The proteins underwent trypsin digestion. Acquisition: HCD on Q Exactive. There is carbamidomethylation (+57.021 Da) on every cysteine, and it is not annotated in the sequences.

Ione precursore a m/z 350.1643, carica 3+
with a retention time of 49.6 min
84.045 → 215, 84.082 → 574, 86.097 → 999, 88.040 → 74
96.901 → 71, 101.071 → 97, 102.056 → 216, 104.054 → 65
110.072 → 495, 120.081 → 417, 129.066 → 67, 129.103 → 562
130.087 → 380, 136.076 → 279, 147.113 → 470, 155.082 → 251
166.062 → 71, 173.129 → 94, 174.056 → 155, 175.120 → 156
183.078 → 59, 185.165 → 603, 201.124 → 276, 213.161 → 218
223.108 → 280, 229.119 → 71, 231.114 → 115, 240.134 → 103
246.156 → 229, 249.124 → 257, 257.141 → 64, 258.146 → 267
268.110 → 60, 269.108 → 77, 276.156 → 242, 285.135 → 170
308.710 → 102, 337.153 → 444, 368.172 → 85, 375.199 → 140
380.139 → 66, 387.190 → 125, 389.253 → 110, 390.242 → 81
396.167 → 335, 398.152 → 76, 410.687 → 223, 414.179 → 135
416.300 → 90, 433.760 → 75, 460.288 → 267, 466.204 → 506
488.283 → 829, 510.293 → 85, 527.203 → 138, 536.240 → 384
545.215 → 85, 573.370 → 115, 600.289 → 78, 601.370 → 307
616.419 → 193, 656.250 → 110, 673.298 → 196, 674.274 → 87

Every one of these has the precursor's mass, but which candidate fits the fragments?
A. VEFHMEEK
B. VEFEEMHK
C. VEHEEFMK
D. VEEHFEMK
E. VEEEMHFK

It's A: VEFHMEEK. How many b and y ions does each candidate match? 7 for A, 5 for B, 3 for C, 3 for D and 3 for E.

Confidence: near certain, 99%
Labelled peaks:
| m/z | ion |
|---|---|
| 84.045 | imm. E-H2O |
| 84.082 | imm. K-NH3 |
| 102.056 | imm. E |
| 104.054 | imm. M |
| 110.072 | imm. H |
| 120.081 | imm. F |
| 129.103 | y1-H2O |
| 130.087 | y1-NH3 |
| 147.113 | y1 |
| 201.124 | a2 |
| 229.119 | b2 |
| 258.146 | y2-H2O |
| 276.156 | y2 |
| 337.153 | y5²⁺ |
| 380.139 | internal HME-H2O |
| 387.190 | y3-H2O |
| 396.167 | internal EFH-H2O |
| 398.152 | internal HME |
| 410.687 | y6²⁺ |
| 414.179 | internal EFH |
| 466.204 | y7-H2O²⁺ |
| 536.240 | y4 |
| 545.215 | internal EFHM |
| 673.298 | y5 |